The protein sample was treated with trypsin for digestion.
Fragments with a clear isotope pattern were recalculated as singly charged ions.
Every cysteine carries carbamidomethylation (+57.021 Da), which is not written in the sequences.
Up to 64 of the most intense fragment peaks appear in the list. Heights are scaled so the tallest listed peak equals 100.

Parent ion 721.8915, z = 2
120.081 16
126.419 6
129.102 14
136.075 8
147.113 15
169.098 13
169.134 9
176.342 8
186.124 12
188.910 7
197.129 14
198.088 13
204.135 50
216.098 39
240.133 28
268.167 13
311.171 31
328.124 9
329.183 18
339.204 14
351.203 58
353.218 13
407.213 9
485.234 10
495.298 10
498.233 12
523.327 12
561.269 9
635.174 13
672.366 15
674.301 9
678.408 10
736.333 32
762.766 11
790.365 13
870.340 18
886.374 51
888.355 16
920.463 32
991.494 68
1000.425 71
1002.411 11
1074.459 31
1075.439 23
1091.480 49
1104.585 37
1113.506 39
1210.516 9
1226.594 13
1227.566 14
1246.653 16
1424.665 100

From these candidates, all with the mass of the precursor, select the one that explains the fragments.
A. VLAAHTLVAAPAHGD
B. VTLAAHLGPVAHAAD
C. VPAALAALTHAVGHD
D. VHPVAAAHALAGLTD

C
Matched fragment ions of the b and y series: 2 for A, 1 for B, 12 for C and 1 for D.

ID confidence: near certain, 99%
Assigned peaks:
328.12	y_3
498.23	y_5
736.33	y_7
920.46	y_9
991.49	y_10
1104.59	y_11
1246.65	y_13
672.37	y_14^2+
197.13	b_2
268.17	b_3
339.20	b_4
523.33	b_6
169.13	a_2
240.13	internal PAA
353.22	internal PAAL
495.30	internal PAALAA